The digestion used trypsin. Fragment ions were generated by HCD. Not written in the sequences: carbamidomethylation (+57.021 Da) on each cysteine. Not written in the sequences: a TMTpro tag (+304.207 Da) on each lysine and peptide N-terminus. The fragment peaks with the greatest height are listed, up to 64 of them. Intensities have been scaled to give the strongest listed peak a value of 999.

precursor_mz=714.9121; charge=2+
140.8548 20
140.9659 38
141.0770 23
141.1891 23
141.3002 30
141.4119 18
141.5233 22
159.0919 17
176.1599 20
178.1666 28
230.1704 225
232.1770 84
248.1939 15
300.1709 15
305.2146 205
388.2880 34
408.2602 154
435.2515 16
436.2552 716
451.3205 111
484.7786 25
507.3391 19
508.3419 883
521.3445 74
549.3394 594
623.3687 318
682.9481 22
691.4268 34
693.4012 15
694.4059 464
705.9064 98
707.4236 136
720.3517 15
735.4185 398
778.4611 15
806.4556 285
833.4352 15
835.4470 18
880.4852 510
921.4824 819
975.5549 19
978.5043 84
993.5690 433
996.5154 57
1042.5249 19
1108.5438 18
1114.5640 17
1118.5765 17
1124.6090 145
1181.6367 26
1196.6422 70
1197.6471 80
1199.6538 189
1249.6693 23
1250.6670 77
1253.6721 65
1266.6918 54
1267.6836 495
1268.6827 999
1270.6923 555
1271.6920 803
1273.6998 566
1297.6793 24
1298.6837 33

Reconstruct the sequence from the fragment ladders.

The precursor ion (m/z 714.9121, charge 2+) has a neutral mass of 1427.810 Da.

Reading the y ions from the C-terminus, with water plus a proton (19.018) as the start:
y1 451.3205: +432.3027 = K(+304.21)
y2 508.3419: +57.0214 = G
y3 623.3687: +115.0268 = D
y4 694.4059: +71.0372 = A
y5 880.4852: +186.0793 = W
y6 993.5690: +113.0838 = L/I
Remaining mass between the last y ion and MH+: 435.25 = M with the terminal +304.21

Starting from a proton (1.007), the b series reads from the N-terminus:
b1 436.2552: +435.2479 = M with the terminal +304.21
b2 549.3394: +113.0842 = L/I
b3 735.4185: +186.0791 = W
b4 806.4556: +71.0371 = A
b5 921.4824: +115.0268 = D
b6 978.5043: +57.0219 = G
Step from the final b ion to the whole peptide (MH+ - H2O): 432.30 = K(+304.21)

Match = MLWADGK, mass (calc.) = 1427.809 Da. The steps do not tell L from I, so the letters chosen there are not shown by the ladders.

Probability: 0.99
Peak annotations: 508.34 is y2; 921.48 is b5; 436.26 is b1; 549.34 is b2; 880.49 is y5; 694.41 is y4; 993.57 is y6; 735.42 is b3; 623.37 is y3; 806.46 is b4; 305.21 is intact tag; 408.26 is a1; 707.42 is a3; 451.32 is y1; 705.91 is parent-H2O++; 978.50 is b6; 521.34 is a2; 975.55 is y6-H2O; 159.09 is Imm-W; 778.46 is a4; 300.17 is int(LW)